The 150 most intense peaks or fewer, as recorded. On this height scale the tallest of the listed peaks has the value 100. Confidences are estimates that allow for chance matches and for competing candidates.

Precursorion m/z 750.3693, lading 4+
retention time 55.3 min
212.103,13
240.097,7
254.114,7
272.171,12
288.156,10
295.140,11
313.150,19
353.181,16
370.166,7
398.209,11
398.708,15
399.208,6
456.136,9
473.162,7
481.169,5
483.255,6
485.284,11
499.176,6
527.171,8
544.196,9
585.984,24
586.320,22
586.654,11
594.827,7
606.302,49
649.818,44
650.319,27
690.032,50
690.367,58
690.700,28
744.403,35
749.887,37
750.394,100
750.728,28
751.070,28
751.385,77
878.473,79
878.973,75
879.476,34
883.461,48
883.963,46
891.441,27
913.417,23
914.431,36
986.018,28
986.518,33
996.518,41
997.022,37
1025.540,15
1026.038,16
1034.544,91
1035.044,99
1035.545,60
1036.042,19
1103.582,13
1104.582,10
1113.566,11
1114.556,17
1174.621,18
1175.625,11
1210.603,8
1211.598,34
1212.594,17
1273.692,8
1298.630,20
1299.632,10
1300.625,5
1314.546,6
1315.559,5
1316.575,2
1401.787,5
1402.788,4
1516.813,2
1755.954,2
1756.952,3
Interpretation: ADGDNAGTAGTPGGTPAADKVASWELRVEGK - 0.90
Modified residues: none; Chemical formula: C126H200N38O47; Theoretical neutral mass: 2997.4428 Da; Mass error: +1.8 ppm; Intensity explained: 48%; Protein: SWI/SNF-related matrix-associated actin-dependent regulator of chromatin subfamily D member 2 (Smarcd2, Q99JR8); Protein positions: 207-237; Taxon: Mus musculus; Measured neutral mass: 2997.448 Da
Interpreted peaks: y9 1103.582; y10 1174.621; y11 1273.692; y12 1401.787; y13 1516.813; y16++ 878.473; y16+++ 585.984; y19++ 986.018; y20++ 1034.544; y20+++ 690.032; b5 473.162; b6 544.196; y20-H2O++ 1025.540; b5-NH3 456.136; b6-NH3 527.171; int PGG 212.103; int GTPG 313.150; int PAADK 483.255; y16+++ isotope 586.320; y16+++ 2nd isotope 586.654; y20+++ isotope 690.367; y20+++ 2nd isotope 690.700; y16++ isotope 878.973; y16++ 2nd isotope 879.476; y19++ isotope 986.518; y20-H2O++ isotope 1026.038; y20++ isotope 1035.044; y20++ 2nd isotope 1035.545; y20++ 3rd isotope 1036.042; y9 isotope 1104.582; y10 isotope 1175.625; y12 isotope 1402.788

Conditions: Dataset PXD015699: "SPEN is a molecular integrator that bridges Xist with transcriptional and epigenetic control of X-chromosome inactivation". Sample origin: Mus musculus. Sample details: material: nuclear extract; extract: GFP-trap immunoprecipitate. Digestion was done with trypsin. MS2 spectra: HCD, acquired on Q Exactive HF-X.